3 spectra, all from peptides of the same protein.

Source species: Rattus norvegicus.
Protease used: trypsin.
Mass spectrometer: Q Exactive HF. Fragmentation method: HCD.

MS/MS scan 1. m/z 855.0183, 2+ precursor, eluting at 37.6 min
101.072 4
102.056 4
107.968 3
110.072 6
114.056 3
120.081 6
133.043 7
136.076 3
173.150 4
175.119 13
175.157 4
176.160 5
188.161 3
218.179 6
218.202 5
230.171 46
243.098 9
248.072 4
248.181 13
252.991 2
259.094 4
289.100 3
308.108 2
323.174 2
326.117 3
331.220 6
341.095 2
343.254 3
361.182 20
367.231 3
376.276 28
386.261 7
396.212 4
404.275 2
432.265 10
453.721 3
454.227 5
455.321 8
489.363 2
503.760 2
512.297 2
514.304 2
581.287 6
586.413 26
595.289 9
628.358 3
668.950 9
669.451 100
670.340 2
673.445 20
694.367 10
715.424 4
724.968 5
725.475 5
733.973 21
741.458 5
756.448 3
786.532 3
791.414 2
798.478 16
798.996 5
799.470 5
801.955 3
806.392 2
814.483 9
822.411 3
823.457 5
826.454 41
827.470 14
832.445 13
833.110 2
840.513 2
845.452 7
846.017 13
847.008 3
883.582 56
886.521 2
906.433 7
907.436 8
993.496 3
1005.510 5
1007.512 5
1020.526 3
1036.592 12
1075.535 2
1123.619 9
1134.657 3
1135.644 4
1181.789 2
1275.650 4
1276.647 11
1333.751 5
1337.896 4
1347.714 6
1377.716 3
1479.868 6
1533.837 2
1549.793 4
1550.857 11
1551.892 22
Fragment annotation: 102.056 (immonium E); 114.056 (b1+); 230.171 (cleaved tag); 243.098 (b2+); 259.094 (EE internal); 376.276 (y1+); 455.321 (PK[+229.1629] internal); 489.363 (y2+); 586.413 (y3+); 669.451 (y8++); 673.445 (y4+); 724.968 (y9-H2O++); 725.475 (y9-H2O++ 13C); 733.973 (y9++); 786.532 (y5+); 826.454 (b5+); 846.017 (precursor-H2O++); 883.582 (y6+); 1036.592 (b7+); 1123.619 (b8+); 1333.751 (b10+); 1337.896 (y8+)
Candidates, best first:
1. [+42.0106]-AEEPK[+229.1629]PISPLK[+229.1629], 99%

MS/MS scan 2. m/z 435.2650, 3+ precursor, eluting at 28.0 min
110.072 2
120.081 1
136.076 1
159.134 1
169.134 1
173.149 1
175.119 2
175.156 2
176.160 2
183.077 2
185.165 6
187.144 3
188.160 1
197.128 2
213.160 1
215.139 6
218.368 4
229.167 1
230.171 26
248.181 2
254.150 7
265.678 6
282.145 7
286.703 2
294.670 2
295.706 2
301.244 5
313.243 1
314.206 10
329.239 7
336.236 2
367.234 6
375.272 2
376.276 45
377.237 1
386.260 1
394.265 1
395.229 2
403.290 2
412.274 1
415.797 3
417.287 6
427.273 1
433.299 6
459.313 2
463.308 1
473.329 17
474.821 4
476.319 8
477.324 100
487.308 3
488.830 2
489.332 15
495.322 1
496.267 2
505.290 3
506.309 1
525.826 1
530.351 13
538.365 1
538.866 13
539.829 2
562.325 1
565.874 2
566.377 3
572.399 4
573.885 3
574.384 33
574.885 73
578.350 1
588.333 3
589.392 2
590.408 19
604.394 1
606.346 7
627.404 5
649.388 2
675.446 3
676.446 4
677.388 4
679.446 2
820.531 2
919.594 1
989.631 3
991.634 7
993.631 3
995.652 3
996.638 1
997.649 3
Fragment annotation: 120.081 (immonium F); 230.171 (cleaved tag); 265.678 (y3++); 314.206 (y4++); 376.276 (y1+); 377.237 (b1+); 433.299 (y2+); 530.351 (y3+); 578.350 (a3+); 588.333 (b3-H2O+); 606.346 (b3+); 627.404 (y4+); 649.388 (a4+); 677.388 (b4+)
Candidates, best first:
1. [+229.1629]-FQTAPPGK[+229.1629], 99%

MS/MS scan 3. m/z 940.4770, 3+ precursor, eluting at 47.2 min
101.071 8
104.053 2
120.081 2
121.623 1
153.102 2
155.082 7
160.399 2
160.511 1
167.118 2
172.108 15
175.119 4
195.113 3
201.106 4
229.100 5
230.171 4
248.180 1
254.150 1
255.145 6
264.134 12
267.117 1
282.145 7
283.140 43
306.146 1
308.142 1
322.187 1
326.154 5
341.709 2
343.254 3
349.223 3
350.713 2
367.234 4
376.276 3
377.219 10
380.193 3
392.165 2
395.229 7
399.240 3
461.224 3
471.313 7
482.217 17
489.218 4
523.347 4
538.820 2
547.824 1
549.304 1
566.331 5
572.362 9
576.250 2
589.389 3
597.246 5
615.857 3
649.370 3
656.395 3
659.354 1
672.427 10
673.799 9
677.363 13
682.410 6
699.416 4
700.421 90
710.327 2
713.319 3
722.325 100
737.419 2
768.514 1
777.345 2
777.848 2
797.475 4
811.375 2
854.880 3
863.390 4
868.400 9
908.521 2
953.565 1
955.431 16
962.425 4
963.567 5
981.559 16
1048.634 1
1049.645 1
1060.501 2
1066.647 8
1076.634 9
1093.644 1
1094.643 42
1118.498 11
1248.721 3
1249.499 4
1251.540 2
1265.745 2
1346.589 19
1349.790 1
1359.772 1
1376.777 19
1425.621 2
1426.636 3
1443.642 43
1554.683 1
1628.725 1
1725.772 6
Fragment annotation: 101.071 (immonium Q); 104.053 (immonium M); 120.081 (immonium F); 155.082 (PG internal); 167.118 (PP-CO internal); 175.119 (y1+); 195.113 (PP internal); 201.106 (PM-CO internal); 229.100 (PM internal); 230.171 (cleaved tag); 264.134 (PPS-H2O internal); 282.145 (PPS internal); 283.140 (PGQ internal); 322.187 (y2+); 326.154 (PPM internal); 343.254 (b1+); 380.193 (PGQP internal); 392.165 (PMY internal); 395.229 (PPSL internal); 471.313 (b2+); 482.217 (y3+); 489.218 (PPMY internal); 549.304 (PPSLPG internal); 572.362 (b3+); 576.250 (PPMYS internal); 597.246 (y4+); 672.427 (a4+); 673.799 (y11++); 682.410 (b4-H2O+); 700.421 (b4+); 710.327 (y5+); 713.319 (y12-H2O++); 722.325 (y12++); 777.345 (y13-H2O++); 777.848 (y13-NH3++); 797.475 (b5+); 811.375 (y6+); 854.880 (y15-NH3++); 863.390 (y15++); 868.400 (y7+); 953.565 (a7+); 955.431 (y8+); 981.559 (b7+); 1060.501 (y19++); 1066.647 (a8+); 1076.634 (b8-H2O+); 1094.643 (b8+); 1118.498 (y9+); 1248.721 (b10+); 1346.589 (y11+); 1376.777 (b11+); 1425.621 (y12-H2O+); 1426.636 (y12-H2O+ 13C); 1443.642 (y12+); 1554.683 (y13-NH3+); 1628.725 (y14+); 1725.772 (y15+)
Candidates, best first:
1. [+229.1629]-LQTQPPSLPGQPPMYSGTIDC[+57.0215]FR, 99%

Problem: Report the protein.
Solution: Mitochondrial carnitine/acylcarnitine carrier protein (Slc25a20, P97521).

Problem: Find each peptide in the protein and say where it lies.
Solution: AEEPKPISPLK (2-12), LQTQPPSLPGQPPMYSGTIDCFR (38-60), FQTAPPGK (237-244).

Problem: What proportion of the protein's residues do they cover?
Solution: That is 42 of 301 residues, so 14%.